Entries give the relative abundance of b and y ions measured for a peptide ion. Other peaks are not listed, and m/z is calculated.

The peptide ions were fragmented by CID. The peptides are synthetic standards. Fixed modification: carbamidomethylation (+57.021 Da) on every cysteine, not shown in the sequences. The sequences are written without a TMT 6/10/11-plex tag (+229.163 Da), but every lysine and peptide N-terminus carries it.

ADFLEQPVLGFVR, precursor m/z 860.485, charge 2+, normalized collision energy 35
```text
274.187=20 [y2]
301.207=110 [b1]
345.719=10 [y6^2+]
416.234=989 [b2]
421.256=20 [y3]
458.274=60 [y8^2+]
478.277=140 [y4]
563.303=320 [b3]
591.361=130 [y5]
676.387=460 [b4]
690.430=50 [y6]
787.482=759 [y7]
805.429=829 [b5]
915.541=559 [y8]
933.488=899 [b6]
1030.541=50 [b7]
1044.584=430 [y9]
1129.609=270 [b8]
1157.668=320 [y10]
1242.693=200 [b9]
1299.715=70 [b10]
1304.736=999 [y11]
1419.763=230 [y12]
1446.783=110 [b11]
1545.851=170 [b12]
```

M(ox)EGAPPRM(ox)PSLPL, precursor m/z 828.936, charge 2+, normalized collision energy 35
```text
634.307=500 [b4]
714.862=999 [b11^2+]
1023.566=500 [y9]
1151.624=250 [y11]
```

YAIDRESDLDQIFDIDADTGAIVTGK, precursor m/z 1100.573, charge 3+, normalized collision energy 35
```text
376.276=40 [y1]
393.234=30 [b1]
433.297=100 [y2]
464.271=20 [b2]
488.305=10 [y8^2+]
489.266=30 [b6^2+]
532.782=20 [b7^2+]
534.345=190 [y3]
577.355=40 [b3]
590.296=190 [b8^2+]
633.413=330 [y4]
646.838=30 [b9^2+]
692.382=180 [b4]
695.393=40 [y12^2+]
704.351=519 [b10^2+]
746.497=210 [y5]
768.381=150 [b11^2+]
817.534=100 [y6]
824.923=120 [b12^2+]
874.556=140 [y7]
898.457=110 [b13^2+]
947.012=60 [y16^2+]
955.970=999 [b14^2+]
975.604=330 [y8]
977.525=40 [b6]
1004.525=70 [y17^2+]
1012.512=250 [b15^2+]
1061.068=90 [y18^2+]
1064.557=330 [b7]
1070.026=819 [b16^2+]
1090.631=40 [y9]
1105.544=40 [b17^2+]
1161.668=300 [y10]
1163.058=390 [b18^2+]
1179.584=70 [b8]
1213.582=140 [b19^2+]
1226.618=30 [y21^2+]
1242.092=80 [b20^2+]
1276.695=200 [y11]
1277.611=599 [b21^2+]
1292.668=30 [b9]
1304.669=260 [y22^2+]
1334.153=539 [b22^2+]
1362.182=30 [y23^2+]
1383.687=400 [b23^2+]
1389.779=260 [y12]
1407.695=60 [b10]
1418.724=40 [y24^2+]
1434.211=100 [b24^2+]
1454.243=60 [y25^2+]
1462.722=70 [b25^2+]
1504.806=80 [y13]
1535.754=80 [b11]
1648.838=60 [b12]
1651.874=70 [y14]
1795.906=30 [b13]
1893.017=60 [y16]
1910.933=40 [b14]
```

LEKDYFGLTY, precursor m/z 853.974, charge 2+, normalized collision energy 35
```text
283.129=30 [y2]
343.254=40 [b1]
453.234=20 [y4]
554.326=161 [b5^2+]
600.303=10 [y5]
627.860=464 [b6^2+]
656.371=999 [b7^2+]
712.913=918 [b8^2+]
763.366=716 [y6]
829.555=20 [b3]
944.582=293 [b4]
1107.645=71 [b5]
1235.651=71 [y8]
1254.714=50 [b6]
1311.735=40 [b7]
1364.694=61 [y9]
1424.819=50 [b8]
```

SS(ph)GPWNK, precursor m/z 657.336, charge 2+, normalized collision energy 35
```text
317.202=80 [b1]
376.276=290 [y1]
387.229=90 [y4^2+]
415.740=10 [y5^2+]
484.201=220 [b2]
490.319=100 [y2]
499.239=20 [y6^2+]
541.222=60 [b3]
638.275=40 [b4]
676.398=20 [y3]
773.451=170 [y4]
824.354=50 [b5]
830.472=999 [y5]
938.397=110 [b6]
997.471=30 [y6]
```